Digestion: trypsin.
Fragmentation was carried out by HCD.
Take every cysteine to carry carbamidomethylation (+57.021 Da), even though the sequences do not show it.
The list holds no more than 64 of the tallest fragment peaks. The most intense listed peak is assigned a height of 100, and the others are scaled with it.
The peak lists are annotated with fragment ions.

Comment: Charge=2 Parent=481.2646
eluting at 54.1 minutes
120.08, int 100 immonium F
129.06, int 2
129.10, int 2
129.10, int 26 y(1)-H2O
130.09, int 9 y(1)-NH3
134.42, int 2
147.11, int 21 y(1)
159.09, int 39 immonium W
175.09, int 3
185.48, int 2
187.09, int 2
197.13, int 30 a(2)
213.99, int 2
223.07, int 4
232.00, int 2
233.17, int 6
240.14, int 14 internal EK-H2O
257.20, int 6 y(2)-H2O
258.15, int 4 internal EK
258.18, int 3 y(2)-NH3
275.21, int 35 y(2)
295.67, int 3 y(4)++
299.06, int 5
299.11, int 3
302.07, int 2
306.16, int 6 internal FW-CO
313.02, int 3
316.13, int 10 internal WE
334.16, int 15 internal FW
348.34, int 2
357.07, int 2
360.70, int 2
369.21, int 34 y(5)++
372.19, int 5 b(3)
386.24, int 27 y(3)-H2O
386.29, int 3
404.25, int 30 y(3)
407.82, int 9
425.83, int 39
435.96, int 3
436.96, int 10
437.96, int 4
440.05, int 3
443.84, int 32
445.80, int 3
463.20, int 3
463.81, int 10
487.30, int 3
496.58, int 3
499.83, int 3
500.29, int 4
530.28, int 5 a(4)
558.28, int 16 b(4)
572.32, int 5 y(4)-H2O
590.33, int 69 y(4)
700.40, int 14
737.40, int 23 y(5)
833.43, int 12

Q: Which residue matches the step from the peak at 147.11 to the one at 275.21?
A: The two peaks differ by 128.10; this matches lysine (K), residue mass 128.09.

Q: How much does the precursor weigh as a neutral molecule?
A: 960.515 Da, i.e. (m/z − 1.00728) × 2.

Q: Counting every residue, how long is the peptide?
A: Length: 7 residues.

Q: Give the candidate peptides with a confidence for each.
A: (pyro)-QLFWEKK 99%